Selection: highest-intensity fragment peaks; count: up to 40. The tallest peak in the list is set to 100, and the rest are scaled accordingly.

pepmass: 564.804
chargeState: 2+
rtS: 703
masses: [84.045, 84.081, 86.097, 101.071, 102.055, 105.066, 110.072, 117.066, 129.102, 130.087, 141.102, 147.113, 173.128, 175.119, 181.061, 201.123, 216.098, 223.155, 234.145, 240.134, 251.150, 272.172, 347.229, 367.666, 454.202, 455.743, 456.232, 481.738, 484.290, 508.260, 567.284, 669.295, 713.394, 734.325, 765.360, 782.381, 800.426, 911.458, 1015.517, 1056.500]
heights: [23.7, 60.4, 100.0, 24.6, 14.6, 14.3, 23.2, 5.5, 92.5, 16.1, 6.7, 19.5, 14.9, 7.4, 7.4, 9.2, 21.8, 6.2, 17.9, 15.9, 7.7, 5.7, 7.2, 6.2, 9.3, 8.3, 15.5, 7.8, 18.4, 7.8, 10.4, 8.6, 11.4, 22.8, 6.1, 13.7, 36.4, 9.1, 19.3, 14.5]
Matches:
1. ISQSTQHISK (prob. 50%)
2. LSQSTQHISK (prob. 50%)
These differ only by I and L, which have the same mass.
Assigned peaks (best match): 84.045 Q-NH3 immonium | 84.081 K-NH3 immonium | 86.097 L/I immonium | 101.071 Q immonium | 110.072 H immonium | 129.102 y1-H2O | 130.087 y1-NH3 | 147.113 y1 | 173.128 a2 | 201.123 b2 | 216.098 int SQ | 223.155 int HI-CO | 234.145 y2 | 251.150 int HI | 347.229 y3 | 454.202 int STQH | 455.743 y8-H2O++ | 456.232 y8-NH3++ | 484.290 y4 | 508.260 y9++ | 713.394 y6 | 765.360 b7-NH3 | 782.381 b7 | 800.426 y7 | 911.458 y8-NH3 | 1015.517 y9

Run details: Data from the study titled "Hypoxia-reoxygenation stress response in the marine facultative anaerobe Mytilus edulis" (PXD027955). The sample was obtained from Mytilus edulis. The sample: material: digestive gland mitochondria; extract: phosphoprotein enrichment; treatment: hypoxia-reoxygenation (10 min anoxia, 15 min reoxygenation). The protease here was trypsin. Mass spectrometer: Q Exactive.